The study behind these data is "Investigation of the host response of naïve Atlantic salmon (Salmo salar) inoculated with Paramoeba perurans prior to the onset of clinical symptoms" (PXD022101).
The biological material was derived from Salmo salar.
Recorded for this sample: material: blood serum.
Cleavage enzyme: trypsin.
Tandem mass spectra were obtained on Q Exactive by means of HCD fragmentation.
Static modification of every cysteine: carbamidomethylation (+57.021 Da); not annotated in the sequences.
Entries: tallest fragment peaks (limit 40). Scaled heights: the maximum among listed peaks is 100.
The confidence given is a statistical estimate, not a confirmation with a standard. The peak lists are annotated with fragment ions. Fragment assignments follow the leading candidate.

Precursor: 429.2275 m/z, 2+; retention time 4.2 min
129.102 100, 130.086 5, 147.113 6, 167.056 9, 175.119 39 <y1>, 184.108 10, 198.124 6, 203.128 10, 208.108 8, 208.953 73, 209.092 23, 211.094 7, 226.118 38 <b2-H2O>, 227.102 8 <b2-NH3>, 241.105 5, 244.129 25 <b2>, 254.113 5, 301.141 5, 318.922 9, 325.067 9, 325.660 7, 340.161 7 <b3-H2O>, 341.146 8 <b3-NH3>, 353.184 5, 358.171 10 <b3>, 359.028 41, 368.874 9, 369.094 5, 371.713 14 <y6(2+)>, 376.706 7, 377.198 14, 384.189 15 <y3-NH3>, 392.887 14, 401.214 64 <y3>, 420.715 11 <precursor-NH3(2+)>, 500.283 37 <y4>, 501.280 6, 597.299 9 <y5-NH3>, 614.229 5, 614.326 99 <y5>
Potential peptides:
* DKNVPER (prob. 99%)
Mods: none; Chemical formula: C35H60N12O13; Calculated mass: 856.4403 Da; Precursor mass error: +0.2 ppm; Organism: Salmo salar